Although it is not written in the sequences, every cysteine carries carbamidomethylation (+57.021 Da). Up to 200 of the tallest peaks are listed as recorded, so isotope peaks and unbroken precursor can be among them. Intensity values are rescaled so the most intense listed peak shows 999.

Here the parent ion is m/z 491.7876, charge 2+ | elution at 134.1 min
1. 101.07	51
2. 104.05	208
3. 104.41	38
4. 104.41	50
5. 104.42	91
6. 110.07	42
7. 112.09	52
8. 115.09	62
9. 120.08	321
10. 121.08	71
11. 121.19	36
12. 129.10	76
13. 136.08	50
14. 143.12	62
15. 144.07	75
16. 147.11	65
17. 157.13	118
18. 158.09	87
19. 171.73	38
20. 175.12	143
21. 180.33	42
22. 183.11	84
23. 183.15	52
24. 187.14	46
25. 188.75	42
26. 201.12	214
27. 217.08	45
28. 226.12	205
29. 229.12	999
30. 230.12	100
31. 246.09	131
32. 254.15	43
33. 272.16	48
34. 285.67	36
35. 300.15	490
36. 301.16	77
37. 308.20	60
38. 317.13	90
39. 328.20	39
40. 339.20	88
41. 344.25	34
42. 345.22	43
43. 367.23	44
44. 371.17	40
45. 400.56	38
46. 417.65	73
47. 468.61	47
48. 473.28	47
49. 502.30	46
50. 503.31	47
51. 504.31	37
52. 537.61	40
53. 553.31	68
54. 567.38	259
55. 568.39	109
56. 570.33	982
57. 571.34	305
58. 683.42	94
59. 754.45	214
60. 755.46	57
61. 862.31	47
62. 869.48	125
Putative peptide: LDALPQLGR
Certainty: 99%
Elemental formula: C43H75N13O13
Precursor error: -0.1 ppm
Intensity explained: 61%
Bond coverage: 7 of 8
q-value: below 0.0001
Protein match: Segregation and condensation protein A (scpA, A0ABR4RJ42)
Species: Bordetella bronchiseptica
Order not shown by the fragments: L7-G8
Peaks accounted for:
175.12 → y(1)
345.22 → y(3)
473.28 → y(4)
570.33 → y(5)
285.67 → y(5)(2+)
683.42 → y(6)
754.45 → y(7)
869.48 → y(8)
229.12 → b(2)
300.15 → b(3)
158.09 → y(1)-NH3
328.20 → y(3)-NH3
553.31 → y(5)-NH3
201.12 → a(2)
272.16 → a(3)
226.12 → internal PQ
339.20 → internal LPQ
101.07 → imm. Q
112.09 → imm. R-NH3
230.12 → b(2) 13C
301.16 → b(3) 13C
571.34 → y(5) 13C
755.46 → y(7) 13C

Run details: Taxon: Bordetella bronchiseptica. The peptides come from proteins digested with trypsin. Data acquired on Q Exactive.